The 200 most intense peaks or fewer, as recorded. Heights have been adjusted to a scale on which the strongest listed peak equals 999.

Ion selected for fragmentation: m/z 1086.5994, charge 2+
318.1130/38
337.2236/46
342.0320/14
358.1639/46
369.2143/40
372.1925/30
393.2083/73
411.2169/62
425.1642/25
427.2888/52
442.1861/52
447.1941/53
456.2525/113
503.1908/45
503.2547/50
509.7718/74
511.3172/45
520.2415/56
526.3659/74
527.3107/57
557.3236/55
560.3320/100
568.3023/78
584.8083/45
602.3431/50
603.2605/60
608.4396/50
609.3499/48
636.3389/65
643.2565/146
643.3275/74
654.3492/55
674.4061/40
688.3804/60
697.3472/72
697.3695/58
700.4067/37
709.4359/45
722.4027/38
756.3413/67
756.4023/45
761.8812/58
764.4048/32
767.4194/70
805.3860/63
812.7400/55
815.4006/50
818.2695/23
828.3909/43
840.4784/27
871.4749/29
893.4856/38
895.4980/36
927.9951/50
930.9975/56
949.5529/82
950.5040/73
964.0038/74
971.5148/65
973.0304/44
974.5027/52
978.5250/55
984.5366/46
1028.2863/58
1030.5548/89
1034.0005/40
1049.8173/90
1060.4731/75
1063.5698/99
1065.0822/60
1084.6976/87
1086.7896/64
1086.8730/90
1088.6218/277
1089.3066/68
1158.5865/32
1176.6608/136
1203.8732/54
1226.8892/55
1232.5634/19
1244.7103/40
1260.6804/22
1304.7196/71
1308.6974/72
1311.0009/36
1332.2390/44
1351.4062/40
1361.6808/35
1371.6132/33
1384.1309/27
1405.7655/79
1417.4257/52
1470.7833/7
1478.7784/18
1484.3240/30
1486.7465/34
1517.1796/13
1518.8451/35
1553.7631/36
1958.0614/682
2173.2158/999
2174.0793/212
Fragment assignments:
560.3320,y5+
1063.5698,y9+
1176.6608,y10+ +L
1304.7196,y11+ +Q
1405.7655,y12+ +T
1518.8451,y13+ +L
930.9975,y16++ +ENV
1958.0614,y17+ +P
654.3492,b6+
767.4194,b7+ +L
636.3389,b6-H2O+
978.5250,b9-H2O+
Peptide: LTPENVLTQLDFLQSNLVK [strong, 90%]
Elemental formula: C98H162N24O31 | Monoisotopic mass: 2171.1838 Da | Error: +0.2 ppm | Cleavages seen: 8 of 18 | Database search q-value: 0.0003 | Source protein: Fibrous sheath-interacting protein 2 (Fsip2, A2ARZ3) | Residues: 6132-6150 | Organism: Mus musculus | Measured neutral mass: 2171.184 Da

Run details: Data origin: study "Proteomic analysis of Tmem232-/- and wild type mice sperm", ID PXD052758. Organism(s): Mus musculus. Sample conditions: material: sperm from caudal epididymis; time: 8 weeks old; multiplexed genotypes: Tmem232 knockout and wild type. Protein digestion was performed with trypsin. MS used: timsTOF Pro. Peaks come from MaxQuant's processed lists, in which most multiply charged fragments are given as 1+.